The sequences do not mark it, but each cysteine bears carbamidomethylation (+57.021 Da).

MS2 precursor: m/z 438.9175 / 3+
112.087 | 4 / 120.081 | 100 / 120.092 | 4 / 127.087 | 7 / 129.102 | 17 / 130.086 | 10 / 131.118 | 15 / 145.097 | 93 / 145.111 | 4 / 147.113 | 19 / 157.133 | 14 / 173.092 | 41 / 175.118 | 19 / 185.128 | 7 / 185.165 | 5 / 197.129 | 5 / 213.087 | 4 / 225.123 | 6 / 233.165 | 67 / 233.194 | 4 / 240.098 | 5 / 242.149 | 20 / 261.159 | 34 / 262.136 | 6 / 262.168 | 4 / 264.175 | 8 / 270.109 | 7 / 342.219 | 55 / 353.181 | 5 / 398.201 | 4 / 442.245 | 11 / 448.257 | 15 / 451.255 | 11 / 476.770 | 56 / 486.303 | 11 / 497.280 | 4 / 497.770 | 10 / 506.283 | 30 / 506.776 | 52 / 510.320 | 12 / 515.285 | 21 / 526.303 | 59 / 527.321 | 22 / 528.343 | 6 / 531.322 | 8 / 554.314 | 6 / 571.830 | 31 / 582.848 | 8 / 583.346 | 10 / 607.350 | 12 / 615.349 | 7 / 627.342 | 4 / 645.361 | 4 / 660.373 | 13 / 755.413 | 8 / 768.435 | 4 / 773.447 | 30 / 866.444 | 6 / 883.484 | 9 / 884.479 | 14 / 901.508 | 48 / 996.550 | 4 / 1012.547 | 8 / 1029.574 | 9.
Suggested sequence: TALQQLERIDK
Certainty: firm
Molecular formula: C56H99N17O19
Backbone bonds with an ion: 9 of 10
Neutral mass: 1313.731 Da
Residues the ladder does not order: R8-I9
Ion assignments: y1 at 147.113; y2 at 262.136; y4 at 531.322; y5 at 660.373; y6 at 773.447; y7 at 901.508; y7++ at 451.255; y8 at 1029.574; y8++ at 515.285; y9++ at 571.830; y10++ at 607.350; b2 at 173.092; y1-H2O at 129.102; y1-NH3 at 130.086; y7-H2O at 883.484; y7-NH3 at 884.479; y7-H2O++ at 442.245; y8-NH3 at 1012.547; y8-H2O++ at 506.283; y8-NH3++ at 506.776; a2 at 145.097; internal-AL-CO at 157.133; internal-AL at 185.128; internal-LQ at 242.149; imm R-NH3 at 112.087

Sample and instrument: The study covers Homo sapiens and Mus musculus. Experimental condition: strain: C57BL/6; material: cerebellum; genotype: wild type; extract: whole tissue lysate (8 M urea); method: Orbitrap Exploris 480. The protein sample was treated with trypsin for digestion. Fragmentation was carried out by HCD.